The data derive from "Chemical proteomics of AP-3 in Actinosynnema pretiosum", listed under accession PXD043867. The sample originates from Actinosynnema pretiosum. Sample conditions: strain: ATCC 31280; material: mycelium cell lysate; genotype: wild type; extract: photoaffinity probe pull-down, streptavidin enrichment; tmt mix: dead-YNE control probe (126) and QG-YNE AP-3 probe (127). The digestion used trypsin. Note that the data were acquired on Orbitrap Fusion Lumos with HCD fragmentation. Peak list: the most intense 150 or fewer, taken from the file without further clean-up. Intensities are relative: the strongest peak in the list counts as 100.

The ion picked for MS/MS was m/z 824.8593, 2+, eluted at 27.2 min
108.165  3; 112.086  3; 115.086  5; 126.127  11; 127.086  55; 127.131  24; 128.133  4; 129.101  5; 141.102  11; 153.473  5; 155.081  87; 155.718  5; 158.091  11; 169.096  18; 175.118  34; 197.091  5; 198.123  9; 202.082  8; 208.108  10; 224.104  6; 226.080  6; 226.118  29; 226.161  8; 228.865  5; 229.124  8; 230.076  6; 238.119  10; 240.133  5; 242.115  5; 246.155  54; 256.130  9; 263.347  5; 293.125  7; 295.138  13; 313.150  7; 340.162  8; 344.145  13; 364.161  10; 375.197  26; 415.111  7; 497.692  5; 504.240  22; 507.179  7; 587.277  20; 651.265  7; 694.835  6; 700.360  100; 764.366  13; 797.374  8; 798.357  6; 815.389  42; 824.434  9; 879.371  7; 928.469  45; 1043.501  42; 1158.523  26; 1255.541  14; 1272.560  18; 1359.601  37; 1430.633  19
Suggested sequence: GPASNDDLDLM[+15.9949]EEAR
Probability: 99%
Could also be: none in contention
Elemental formula: C65H105N19O29S | Share of listed intensity explained: 74% | Backbone bonds with an ion: 8 of 14 | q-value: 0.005 | Specificity: one end was not made by the enzyme
Peak identities:
immonium R-NH3: 112.09
a2: 127.09
b2: 155.08
y1-NH3: 158.09
y1: 175.12
a3: 198.12
b3-H2O: 208.11
b3: 226.12
int. PAS-H2O: 238.12
y2: 246.16
int. PAS: 256.13
b4-H2O: 295.14
b4: 313.15
int. DDL: 344.15
y3: 375.20
y4: 504.24
y5-CH4SO: 587.28
y6-CH4SO: 700.36
y6: 764.37
y7-CH4SO: 815.39
y8-CH4SO: 928.47
y9-CH4SO: 1043.50
y10-CH4SO: 1158.52
y11-CH4SO: 1272.56
y12-CH4SO: 1359.60
y13-CH4SO: 1430.63